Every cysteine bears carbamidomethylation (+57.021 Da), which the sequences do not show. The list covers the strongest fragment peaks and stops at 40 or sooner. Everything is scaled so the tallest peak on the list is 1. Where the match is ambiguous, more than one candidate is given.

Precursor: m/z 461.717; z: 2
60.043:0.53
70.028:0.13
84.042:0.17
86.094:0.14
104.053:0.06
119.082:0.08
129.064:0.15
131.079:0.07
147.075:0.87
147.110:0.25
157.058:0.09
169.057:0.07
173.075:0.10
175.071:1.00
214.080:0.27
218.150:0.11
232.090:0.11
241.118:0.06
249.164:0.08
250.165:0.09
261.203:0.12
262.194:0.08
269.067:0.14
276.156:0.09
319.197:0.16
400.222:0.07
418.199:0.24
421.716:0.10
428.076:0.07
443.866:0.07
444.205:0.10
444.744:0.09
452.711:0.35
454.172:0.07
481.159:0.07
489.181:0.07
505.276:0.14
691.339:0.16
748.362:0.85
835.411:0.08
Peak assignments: a1 60.043 | a2 147.075 | y1 147.110 | b2-H2O 157.058 | b2 175.071 | b3-H2O 214.080 | y2 218.150 | b3 232.090 | y3 319.197 | y8++ 418.199 | precursor-H2O++ 452.711 | y4 505.276 | y6 691.339 | y7 748.362
Hits:
1. SSGGEWTAK: confident
Elemental formula: C39H59N11O15
Monoisotopic mass: 921.4192 Da
Explained intensity: 68%
Backbone bonds with an ion: 7 of 8
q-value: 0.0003
Measured neutral mass: 921.419 Da
Residues whose order the peaks leave open: G4-E5

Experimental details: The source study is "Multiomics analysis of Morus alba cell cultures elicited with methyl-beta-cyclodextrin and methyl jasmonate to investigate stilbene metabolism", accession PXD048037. The sample was obtained from Morus alba. Sample details: material: suspension culture cells; extract: total protein, phenol extraction, tryptic digest. Enzyme: trypsin. Data were collected with CID fragmentation on 6550 iFunnel Q-TOF LC/MS.